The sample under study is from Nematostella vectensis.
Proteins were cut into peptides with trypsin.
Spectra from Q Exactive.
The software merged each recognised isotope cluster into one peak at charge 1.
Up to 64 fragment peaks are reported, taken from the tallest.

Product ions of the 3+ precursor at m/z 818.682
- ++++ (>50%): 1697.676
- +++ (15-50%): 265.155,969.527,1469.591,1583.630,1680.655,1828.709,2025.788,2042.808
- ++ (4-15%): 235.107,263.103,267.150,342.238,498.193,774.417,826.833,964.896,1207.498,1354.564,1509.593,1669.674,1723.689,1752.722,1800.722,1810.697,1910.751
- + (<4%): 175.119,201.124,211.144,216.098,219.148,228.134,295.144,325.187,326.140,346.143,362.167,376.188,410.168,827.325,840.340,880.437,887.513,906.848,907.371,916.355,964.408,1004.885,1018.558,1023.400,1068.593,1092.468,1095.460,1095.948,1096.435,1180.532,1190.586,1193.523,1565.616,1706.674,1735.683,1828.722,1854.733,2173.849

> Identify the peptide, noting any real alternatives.
STHGDTHLGGEDFDNNMVDFFV [99%]

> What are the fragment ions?
y2 265.155; b5 498.193; b11 1092.468; b12 1207.498; b13 1354.564; b14 1469.591; b15 1583.630; b16 1697.676; b17 1828.722; b19 2042.808; b15-H2O 1565.616; b16-NH3 1680.655; b16-H2O++ 840.340; b17-H2O 1810.697; b18-NH3 1910.751; b19-NH3 2025.788; a16 1669.674; a17 1800.722; internal-LGG 228.134; internal-DF-CO 235.107; internal-DF 263.103; internal-FF-CO 267.150; internal-FF 295.144; internal-MVD 346.143; internal-VDF 362.167; internal-DFF 410.168

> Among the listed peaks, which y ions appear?
y2.

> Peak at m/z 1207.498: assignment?
The ion at m/z 1207.498 is b12, corresponding to the first 12 residues (STHGDTHLGGED), charge 1+.

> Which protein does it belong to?
Heat shock protein 70 (NEMVEDRAFT_v1g195315, A7T144), residues 221 to 242.